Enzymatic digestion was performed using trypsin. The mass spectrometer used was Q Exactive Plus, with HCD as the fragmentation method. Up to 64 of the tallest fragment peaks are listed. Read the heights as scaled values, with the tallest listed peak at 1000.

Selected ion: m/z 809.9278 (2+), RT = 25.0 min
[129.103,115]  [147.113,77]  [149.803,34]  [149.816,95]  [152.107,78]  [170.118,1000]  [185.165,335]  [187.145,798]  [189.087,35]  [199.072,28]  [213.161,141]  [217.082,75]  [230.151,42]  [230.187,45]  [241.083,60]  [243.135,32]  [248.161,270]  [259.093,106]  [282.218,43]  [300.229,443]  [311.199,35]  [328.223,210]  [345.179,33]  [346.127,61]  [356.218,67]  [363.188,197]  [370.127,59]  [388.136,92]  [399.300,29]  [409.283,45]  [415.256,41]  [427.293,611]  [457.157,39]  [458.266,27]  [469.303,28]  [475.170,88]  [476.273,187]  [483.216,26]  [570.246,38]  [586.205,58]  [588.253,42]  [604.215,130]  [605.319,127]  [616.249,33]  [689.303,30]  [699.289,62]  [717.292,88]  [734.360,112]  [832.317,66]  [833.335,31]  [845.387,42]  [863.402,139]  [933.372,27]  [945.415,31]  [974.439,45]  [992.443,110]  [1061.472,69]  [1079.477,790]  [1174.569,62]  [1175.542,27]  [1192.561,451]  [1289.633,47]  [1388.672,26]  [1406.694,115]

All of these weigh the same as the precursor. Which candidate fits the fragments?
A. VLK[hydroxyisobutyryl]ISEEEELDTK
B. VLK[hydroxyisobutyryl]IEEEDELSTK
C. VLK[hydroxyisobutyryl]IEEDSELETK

The answer is VLK[hydroxyisobutyryl]ISEEEELDTK, option A.

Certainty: probable, 90%
Interpreted peaks: 129.103 = y1-H2O+ | 147.113 = y1+ | 185.165 = a2+ | 189.087 = internal-SE-CO | 199.072 = internal-SE-H2O | 213.161 = b2+ | 217.082 = internal-SE | 230.151 = y2-H2O+ | 241.083 = internal-EE-H2O | 243.135 = internal-EL | 248.161 = y2+ | 259.093 = internal-EE | 300.229 = internal-LK[hydroxyisobutyryl]-CO | 328.223 = internal-LK[hydroxyisobutyryl] | 345.179 = y3-H2O+ | 346.127 = internal-SEE | 363.188 = y3+ | 370.127 = internal-EEE-H2O | 388.136 = internal-EEE | 399.300 = a3+ | 409.283 = b3-H2O+ | 415.256 = internal-K[hydroxyisobutyryl]IS | 427.293 = b3+ | 458.266 = y4-H2O+ | 475.170 = internal-SEEE | 476.273 = y4+ | 605.319 = y5+ | 734.360 = y6+ | 845.387 = y7-H2O+ | 863.402 = y7+ | 974.439 = y8-H2O+ | 992.443 = y8+ | 1061.472 = y9-H2O+ | 1079.477 = y9+ | 1175.542 = y10-NH3+ | 1192.561 = y10+ | 1388.672 = y11-H2O+ | 1406.694 = y11+